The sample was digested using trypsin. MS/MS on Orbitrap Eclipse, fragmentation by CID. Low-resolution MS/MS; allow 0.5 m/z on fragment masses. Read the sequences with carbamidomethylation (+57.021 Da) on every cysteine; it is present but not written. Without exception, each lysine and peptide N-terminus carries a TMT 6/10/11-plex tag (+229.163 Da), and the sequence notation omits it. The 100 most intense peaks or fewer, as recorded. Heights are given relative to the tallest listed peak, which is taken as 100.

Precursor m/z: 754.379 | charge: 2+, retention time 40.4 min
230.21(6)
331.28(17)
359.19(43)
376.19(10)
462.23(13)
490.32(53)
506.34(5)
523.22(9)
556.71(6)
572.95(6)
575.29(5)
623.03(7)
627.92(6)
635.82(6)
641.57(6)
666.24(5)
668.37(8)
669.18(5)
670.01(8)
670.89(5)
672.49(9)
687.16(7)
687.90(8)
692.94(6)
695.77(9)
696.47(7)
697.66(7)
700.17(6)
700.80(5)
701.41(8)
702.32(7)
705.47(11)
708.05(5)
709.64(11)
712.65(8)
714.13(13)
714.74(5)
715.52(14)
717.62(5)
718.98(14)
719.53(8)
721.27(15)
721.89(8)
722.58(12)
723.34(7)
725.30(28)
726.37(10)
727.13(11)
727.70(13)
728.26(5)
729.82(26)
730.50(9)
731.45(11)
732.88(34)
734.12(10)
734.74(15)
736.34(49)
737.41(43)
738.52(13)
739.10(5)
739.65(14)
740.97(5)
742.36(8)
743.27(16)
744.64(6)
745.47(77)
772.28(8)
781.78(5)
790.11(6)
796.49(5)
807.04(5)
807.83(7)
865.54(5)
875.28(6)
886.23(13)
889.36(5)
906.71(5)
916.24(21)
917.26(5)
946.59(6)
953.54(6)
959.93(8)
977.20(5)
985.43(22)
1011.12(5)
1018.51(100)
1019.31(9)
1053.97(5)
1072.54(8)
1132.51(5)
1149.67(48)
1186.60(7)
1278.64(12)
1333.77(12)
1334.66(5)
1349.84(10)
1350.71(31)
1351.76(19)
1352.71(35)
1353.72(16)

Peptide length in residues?
Residue count: 11.

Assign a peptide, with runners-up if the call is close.
EMPNANVSNFR (firm)

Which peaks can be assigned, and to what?
523.22	y4
736.34	y6
1018.51	y9
1149.67	y10
575.29	y10^2+
359.19	b1
490.32	b2
701.41	b4
772.28	b5
985.43	b7
1072.54	b8
1186.60	b9
1333.77	b10
1132.51	y10-17
331.28	a1
462.23	a2
745.47	prec-18^2+
1019.31	y9 13C
1334.66	b10 13C

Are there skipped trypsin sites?
Count: 0.